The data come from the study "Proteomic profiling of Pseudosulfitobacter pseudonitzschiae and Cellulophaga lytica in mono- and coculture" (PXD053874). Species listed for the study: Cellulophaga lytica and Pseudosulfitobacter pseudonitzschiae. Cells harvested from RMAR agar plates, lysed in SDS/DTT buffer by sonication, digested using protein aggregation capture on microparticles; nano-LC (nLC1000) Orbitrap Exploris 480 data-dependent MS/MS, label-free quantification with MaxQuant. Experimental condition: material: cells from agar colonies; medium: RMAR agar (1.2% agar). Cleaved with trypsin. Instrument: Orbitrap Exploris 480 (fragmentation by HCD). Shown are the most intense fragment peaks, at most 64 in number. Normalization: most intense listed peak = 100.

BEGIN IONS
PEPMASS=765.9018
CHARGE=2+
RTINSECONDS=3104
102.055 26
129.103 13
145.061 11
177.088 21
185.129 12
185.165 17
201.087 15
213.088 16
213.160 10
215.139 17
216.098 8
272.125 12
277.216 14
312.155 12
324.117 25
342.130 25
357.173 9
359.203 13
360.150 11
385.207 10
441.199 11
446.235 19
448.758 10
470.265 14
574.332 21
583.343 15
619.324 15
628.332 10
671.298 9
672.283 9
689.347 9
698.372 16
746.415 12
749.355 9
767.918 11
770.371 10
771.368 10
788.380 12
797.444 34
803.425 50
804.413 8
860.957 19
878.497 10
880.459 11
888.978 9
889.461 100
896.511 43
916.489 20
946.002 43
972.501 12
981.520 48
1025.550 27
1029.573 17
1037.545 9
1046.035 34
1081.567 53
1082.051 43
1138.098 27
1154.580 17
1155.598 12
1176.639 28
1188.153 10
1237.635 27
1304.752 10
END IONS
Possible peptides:
- APSTIIDVVEETVAS (confident, 99%)
Modified residues: none
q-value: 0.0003
Neutral mass: 1529.789 Da
Stretches of unproven order: A1-T4, T12-V13, A14-S15
Ions assigned:
immonium E 102.055
y2 177.088
b4 357.173
b5 470.265
b6 583.343
b7 698.372
b8 797.444
b9-H2O 878.497
b9 896.511
b10 1025.550
b11 1154.580
b12-H2O 1237.635